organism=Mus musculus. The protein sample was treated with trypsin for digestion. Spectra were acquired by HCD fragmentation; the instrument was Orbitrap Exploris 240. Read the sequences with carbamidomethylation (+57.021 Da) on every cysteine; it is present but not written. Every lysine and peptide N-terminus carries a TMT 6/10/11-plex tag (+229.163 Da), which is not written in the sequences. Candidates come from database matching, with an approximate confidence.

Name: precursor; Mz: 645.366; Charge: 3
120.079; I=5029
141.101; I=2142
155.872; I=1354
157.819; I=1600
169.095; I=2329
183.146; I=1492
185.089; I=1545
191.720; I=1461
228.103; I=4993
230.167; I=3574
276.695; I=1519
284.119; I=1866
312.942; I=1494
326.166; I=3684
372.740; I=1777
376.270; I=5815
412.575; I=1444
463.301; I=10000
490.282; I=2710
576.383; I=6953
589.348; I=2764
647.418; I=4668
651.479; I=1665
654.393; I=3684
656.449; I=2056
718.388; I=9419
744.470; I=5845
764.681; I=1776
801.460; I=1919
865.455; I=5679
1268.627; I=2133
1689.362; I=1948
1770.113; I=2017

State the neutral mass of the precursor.
It comes to 1933.076 Da, via (m/z − 1.00728) × 3.

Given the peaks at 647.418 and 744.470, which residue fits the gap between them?
Spacing 97.052 -> proline (P), residue mass 97.053.

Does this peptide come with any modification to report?
Yes. Mods: oxidation on M2.

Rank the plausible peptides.
LM(+15.99)VEFPLDPALSK (confident, 99%)

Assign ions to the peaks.
120.079 imm. F; 141.101 int PA-CO; 169.095 int PA; 230.167 cleaved tag; 284.119 int DPA; 326.166 int PLD; 372.740 y5++; 376.270 y1+; 463.301 y2+; 490.282 b2+; 576.383 y3+; 589.348 b3+; 647.418 y4+; 654.393 b4-CH4SO+; 718.388 b4+; 744.470 y5+; 801.460 b5-CH4SO+; 865.455 b5+

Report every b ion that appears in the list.
b2, b3, b4 and b5.